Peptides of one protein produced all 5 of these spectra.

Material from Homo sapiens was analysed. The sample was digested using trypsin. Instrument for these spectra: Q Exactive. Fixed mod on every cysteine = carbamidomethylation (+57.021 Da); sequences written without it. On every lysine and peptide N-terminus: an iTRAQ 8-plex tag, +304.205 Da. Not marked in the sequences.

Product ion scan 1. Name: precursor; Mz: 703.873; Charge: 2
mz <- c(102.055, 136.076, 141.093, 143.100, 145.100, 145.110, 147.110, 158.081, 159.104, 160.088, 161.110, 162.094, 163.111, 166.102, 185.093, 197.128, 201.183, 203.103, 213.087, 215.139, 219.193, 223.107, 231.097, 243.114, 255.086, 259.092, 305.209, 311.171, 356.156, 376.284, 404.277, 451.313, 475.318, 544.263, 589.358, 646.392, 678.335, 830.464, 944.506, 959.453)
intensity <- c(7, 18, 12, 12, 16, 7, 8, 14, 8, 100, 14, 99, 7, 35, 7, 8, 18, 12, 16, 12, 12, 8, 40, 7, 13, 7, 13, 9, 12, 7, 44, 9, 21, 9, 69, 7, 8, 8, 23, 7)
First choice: VANPSGNLTET, almost certain, 99%
Assignments: 404.277 is b1; 475.318 is b2; 589.358 is b3; 830.464 is b6; 944.506 is b7; 102.055 is y1-H2O; 231.097 is y2-H2O; 376.284 is a1; 356.156 is int. NPSG; 305.209 is cleaved tag

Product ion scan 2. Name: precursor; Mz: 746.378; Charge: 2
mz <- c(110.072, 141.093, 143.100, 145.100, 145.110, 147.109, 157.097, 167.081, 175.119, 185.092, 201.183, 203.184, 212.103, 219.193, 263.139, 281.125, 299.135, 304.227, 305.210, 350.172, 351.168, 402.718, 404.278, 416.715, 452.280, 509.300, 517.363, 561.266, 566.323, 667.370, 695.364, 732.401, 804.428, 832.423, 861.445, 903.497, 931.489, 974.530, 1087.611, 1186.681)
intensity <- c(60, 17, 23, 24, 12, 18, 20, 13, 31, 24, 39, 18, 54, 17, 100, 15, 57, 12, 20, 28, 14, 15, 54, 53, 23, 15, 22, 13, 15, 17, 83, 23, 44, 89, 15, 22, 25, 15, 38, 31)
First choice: FGGEHVPNSPF, almost certain, 99%
Assignments: 263.139 is y2; 350.172 is y3; 561.266 is y5; 452.280 is b1; 509.300 is b2; 566.323 is b3; 695.364 is b4; 832.423 is b5; 416.715 is b5++; 931.489 is b6; 667.370 is a4; 804.428 is a5; 903.497 is a6; 157.097 is int. SP-CO; 167.081 is int. SP-H2O; 185.092 is int. SP; 212.103 is int. PN; 281.125 is int. PNS-H2O; 299.135 is int. PNS; 110.072 is imm. H; 305.210 is cleaved tag

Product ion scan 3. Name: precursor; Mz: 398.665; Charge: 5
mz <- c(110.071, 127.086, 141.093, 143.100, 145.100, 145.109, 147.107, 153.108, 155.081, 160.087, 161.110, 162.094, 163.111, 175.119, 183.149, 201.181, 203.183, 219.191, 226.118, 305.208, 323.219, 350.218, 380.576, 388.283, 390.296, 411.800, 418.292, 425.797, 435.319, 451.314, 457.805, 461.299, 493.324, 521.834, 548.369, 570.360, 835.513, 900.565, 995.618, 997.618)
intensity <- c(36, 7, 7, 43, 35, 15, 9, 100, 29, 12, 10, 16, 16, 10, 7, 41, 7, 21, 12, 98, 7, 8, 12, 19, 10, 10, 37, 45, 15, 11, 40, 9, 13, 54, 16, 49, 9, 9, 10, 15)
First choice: LKPGAPLRPK, almost certain, 99%
Assignments: 451.314 is y1; 548.369 is y2; 457.805 is y5++; 493.324 is y6++; 521.834 is y7++; 570.360 is y8++; 380.576 is y8+++; 418.292 is b1; 425.797 is b2++; 390.296 is a1; 226.118 is int. PGA; 305.208 is cleaved tag

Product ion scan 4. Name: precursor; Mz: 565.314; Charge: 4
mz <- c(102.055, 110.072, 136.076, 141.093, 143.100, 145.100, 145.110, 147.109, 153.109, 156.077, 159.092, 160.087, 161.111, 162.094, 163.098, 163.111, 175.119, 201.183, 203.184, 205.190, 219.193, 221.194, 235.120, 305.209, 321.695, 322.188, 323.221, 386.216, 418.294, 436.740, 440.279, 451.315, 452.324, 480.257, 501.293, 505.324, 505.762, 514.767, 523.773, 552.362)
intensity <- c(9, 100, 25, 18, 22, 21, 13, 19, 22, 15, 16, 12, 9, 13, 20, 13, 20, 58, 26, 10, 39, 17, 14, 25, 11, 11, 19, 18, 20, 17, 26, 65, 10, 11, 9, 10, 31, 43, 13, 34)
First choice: SLHETSSVFVDSLTK, almost certain, 99%
Assignments: 451.315 is y1; 552.362 is y2; 505.324 is b2; 321.695 is b3++; 386.216 is b4++; 436.740 is b5++; 480.257 is b6++; 523.773 is b7++; 514.767 is b7-H2O++; 102.055 is imm. E; 110.072 is imm. H; 305.209 is cleaved tag

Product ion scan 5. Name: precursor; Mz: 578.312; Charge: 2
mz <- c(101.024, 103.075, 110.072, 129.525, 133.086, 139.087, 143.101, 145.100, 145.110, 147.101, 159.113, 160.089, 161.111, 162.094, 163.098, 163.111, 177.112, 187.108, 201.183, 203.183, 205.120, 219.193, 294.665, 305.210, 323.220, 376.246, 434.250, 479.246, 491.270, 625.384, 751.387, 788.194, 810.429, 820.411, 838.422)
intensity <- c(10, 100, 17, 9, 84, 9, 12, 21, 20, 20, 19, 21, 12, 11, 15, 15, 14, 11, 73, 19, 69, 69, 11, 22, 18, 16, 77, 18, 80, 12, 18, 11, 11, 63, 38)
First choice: EGPYSISV, almost certain, 98%
Assignments: 205.120 is y2; 434.250 is b1; 491.270 is b2; 751.387 is b4; 838.422 is b5; 187.108 is y2-H2O; 820.411 is b5-H2O; 305.210 is cleaved tag

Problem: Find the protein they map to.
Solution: Filamin-A (FLNA, P21333).